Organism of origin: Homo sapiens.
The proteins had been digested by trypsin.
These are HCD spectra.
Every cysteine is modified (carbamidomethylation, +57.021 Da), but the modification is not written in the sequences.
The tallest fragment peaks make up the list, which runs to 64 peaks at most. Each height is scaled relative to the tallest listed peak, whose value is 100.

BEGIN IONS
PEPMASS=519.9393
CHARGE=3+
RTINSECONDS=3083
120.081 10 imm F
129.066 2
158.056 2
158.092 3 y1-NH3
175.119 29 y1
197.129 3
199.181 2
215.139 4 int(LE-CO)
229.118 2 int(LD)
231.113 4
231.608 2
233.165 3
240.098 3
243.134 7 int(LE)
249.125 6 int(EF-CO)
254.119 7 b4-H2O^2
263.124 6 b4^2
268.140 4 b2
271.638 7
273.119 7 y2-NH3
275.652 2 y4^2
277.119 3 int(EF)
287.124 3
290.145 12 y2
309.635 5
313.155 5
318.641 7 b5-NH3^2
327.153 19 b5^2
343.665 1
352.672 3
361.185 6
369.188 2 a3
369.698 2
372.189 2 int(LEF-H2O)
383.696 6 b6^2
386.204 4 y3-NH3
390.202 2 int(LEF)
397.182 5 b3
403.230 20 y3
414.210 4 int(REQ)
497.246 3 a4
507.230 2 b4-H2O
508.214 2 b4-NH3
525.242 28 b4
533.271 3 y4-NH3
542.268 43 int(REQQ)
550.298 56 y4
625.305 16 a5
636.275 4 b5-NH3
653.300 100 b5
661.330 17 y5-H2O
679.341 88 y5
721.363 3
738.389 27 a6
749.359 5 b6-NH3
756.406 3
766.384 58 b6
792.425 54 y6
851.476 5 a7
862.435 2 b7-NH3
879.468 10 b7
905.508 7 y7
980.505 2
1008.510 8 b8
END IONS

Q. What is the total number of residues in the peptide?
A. The peptide is 12 residues long.

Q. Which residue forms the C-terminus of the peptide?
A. R, arginine.

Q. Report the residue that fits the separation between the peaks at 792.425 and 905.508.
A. Between the peaks lies a gap of 113.083, matching leucine or isoleucine (L/I), for which the residue mass is 113.084.

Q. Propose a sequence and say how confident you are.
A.
1) [Gln->pyro-Glu]-QREQQLLEFLDR	0.99

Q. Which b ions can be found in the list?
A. b2, b3, b4, b5, b6, b7 and b8.